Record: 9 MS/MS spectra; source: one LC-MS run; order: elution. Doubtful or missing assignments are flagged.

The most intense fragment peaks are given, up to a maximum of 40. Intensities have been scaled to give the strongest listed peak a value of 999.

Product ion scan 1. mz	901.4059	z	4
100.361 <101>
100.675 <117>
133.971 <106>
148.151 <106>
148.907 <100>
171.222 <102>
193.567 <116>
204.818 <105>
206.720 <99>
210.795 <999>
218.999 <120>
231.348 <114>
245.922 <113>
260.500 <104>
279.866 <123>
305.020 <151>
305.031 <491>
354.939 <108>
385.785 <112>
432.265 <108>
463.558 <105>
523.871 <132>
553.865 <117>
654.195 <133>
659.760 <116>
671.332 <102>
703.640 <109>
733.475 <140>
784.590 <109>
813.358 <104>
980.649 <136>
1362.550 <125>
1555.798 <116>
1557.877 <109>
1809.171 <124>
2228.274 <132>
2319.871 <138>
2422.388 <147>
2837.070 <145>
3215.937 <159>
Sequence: no peptide assigned

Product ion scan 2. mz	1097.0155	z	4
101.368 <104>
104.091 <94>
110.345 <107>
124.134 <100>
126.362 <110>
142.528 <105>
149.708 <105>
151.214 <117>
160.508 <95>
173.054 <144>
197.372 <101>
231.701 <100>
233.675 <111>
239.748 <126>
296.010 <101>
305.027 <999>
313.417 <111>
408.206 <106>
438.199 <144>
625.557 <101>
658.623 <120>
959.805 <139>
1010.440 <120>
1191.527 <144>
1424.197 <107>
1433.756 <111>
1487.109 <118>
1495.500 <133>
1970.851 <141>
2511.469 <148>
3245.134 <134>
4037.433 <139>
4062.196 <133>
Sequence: unknown

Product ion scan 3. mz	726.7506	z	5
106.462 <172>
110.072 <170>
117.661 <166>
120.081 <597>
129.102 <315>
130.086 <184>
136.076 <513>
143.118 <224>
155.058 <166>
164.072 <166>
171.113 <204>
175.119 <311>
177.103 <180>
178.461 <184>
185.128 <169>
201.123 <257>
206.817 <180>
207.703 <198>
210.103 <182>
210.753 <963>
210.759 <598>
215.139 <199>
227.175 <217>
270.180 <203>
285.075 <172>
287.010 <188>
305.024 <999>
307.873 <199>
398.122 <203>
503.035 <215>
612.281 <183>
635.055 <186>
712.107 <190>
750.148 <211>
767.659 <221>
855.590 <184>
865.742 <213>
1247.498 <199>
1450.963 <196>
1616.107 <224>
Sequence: unassigned

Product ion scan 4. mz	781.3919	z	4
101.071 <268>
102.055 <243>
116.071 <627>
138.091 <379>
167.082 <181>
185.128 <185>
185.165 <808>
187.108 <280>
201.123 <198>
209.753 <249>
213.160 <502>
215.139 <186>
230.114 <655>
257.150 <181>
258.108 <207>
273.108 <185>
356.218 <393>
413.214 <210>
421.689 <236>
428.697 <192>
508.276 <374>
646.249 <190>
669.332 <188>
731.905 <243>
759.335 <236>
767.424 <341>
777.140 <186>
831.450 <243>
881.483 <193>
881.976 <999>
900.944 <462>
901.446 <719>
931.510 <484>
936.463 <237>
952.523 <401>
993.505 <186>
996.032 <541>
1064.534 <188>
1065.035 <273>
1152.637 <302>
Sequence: unknown

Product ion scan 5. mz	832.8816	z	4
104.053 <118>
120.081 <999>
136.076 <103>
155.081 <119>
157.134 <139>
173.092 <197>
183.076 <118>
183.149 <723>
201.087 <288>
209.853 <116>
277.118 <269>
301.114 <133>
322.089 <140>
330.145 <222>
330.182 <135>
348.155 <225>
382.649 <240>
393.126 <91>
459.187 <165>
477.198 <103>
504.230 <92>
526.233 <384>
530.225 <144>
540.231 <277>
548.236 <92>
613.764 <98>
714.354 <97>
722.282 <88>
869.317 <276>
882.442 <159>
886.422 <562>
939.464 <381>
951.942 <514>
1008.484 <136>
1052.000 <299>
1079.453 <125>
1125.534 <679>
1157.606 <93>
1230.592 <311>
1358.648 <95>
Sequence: EAFEAC[+71.0371]M[+15.9949]PIFSLMGENIQYQGPAGSGQHTK, high, 90%
Fragment assignments: 104.05 = imm(M); 120.08 = imm(F); 136.08 = imm(Y); 155.08 = int GP; 173.09 = a2; 183.08 = b2-H2O; 201.09 = b2; 277.12 = int FE; 301.11 = int GEN; 322.09 = int C[+71.0371]M[+15.9949]; 330.15 = b3-H2O; 348.16 = b3; 393.13 = int AC[+71.0371]M[+15.9949]; 459.19 = b4-H2O; 477.20 = b4; 530.23 = b5-H2O; 548.24 = b5; 714.35 = y7; 722.28 = b6; 869.32 = b7; 882.44 = y9; 886.42 = y17 2+; 939.46 = y10; 951.94 = y18 2+; 1008.48 = y19 2+; 1052.00 = y20 2+; 1079.45 = b9; 1125.53 = y21 2+; 1230.59 = y12; 1358.65 = y13

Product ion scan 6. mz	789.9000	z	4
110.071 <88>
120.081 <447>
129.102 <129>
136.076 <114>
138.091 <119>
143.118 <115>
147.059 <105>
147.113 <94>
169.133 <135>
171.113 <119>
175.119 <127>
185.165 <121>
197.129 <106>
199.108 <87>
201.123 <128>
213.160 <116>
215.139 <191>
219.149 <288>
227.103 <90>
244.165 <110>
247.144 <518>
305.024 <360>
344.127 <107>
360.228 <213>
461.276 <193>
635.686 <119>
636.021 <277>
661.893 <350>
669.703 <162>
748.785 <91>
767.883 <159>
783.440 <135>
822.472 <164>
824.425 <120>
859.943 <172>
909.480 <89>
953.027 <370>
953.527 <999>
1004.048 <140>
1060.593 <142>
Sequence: VPVLVAENPMDC[+71.0371]VAIGTGVM[+15.9949]LDNMDKLPK, low, 50% / VPVLVAENPMDC[+71.0371]VAIGTGVMLDNM[+15.9949]DKLPK, low, 40%
Fragment assignments (top candidate): 129.10 = y1-H2O; 147.11 = y1; 169.13 = a2; 197.13 = b2; 244.17 = y2; 767.88 = y14 2+; 822.47 = b8; 824.43 = y15 2+; 859.94 = y16 2+; 909.48 = y17 2+

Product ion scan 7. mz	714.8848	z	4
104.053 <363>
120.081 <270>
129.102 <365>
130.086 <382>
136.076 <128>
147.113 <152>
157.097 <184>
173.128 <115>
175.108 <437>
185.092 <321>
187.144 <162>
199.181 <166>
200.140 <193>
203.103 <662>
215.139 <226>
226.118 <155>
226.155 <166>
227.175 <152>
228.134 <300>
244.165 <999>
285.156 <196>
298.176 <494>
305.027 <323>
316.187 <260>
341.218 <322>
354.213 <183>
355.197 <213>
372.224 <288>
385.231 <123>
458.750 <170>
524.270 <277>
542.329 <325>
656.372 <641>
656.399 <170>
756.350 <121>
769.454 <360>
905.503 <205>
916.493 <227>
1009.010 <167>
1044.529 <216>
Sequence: TTLLNLLATIDKPTQGEMM[Oxidation]INGIQPK, high, 90%
Molecular formula: C124H214N32O40S2
Precursor mass error: -1.2 ppm
Fragment assignments: 104.05 = imm(M); 129.10 = y1-H2O; 130.09 = y1-NH3; 147.11 = y1; 175.11 = a2; 185.09 = b2-H2O; 187.14 = int TL-CO; 199.18 = int LL-CO; 200.14 = int LN-CO; 203.10 = b2; 215.14 = int TL; 226.12 = int QP; 226.16 = y2-H2O; 227.18 = int LL; 228.13 = int LN; 244.17 = y2; 285.16 = int ING; 298.18 = b3-H2O; 316.19 = b3; 341.22 = int LLN; 354.21 = y3-H2O; 355.20 = y3-NH3; 372.22 = y3; 385.23 = y7 2+; 458.75 = y8 2+; 524.27 = y9 2+; 542.33 = y5; 656.37 = y6; 656.40 = b6; 769.45 = y7; 905.50 = b17 2+; 916.49 = y8; 1009.01 = y18 2+

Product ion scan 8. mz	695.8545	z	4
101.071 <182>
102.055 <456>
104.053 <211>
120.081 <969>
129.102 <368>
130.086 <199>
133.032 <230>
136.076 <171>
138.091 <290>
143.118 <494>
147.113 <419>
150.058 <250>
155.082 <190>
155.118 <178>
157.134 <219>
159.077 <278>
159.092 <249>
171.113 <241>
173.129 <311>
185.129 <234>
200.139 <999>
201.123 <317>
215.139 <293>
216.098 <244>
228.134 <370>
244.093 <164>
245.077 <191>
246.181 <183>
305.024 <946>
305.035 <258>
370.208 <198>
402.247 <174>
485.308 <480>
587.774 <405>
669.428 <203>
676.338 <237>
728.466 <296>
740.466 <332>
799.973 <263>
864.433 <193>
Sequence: NIDEM[+15.9949]IHILQQVC[+71.0371]DETAAALPQIK, high, 90%
Fragment assignments: 101.07 = imm(Q); 102.06 = imm(E); 104.05 = imm(M); 129.10 = y1-H2O; 130.09 = y1-NH3; 147.11 = y1; 200.14 = a2; 228.13 = b2; 370.21 = int LQQ; 485.31 = y4; 669.43 = y6; 676.34 = b11 2+; 740.47 = y7

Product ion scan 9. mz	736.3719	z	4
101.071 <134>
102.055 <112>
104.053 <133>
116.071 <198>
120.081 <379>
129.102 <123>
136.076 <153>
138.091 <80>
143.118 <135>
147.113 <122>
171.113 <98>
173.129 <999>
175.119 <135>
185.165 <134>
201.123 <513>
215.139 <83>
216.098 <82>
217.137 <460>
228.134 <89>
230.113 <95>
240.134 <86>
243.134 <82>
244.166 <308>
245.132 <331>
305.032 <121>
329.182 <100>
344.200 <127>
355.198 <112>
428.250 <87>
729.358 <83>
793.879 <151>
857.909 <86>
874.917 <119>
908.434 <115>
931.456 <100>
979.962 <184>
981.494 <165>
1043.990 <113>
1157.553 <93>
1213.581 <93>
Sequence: SIAGSLVGGIQETQEM[Oxidation]LDFAAKHGIEPK, low, 60%
Fragment assignments: 101.07 = imm(Q); 102.06 = imm(E); 104.05 = imm(M); 120.08 = imm(F); 129.10 = y1-H2O; 147.11 = y1; 173.13 = a2; 201.12 = b2; 216.10 = int AGS; 228.13 = int GGI; 244.17 = y2; 329.18 = b4; 355.20 = y3-H2O

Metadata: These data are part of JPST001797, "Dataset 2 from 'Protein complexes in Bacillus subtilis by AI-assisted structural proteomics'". The sample was sourced from Bacillus subtilis subsp. subtilis str. 168. The enzyme used for digestion was trypsin. The measurements were made on Q Exactive HF.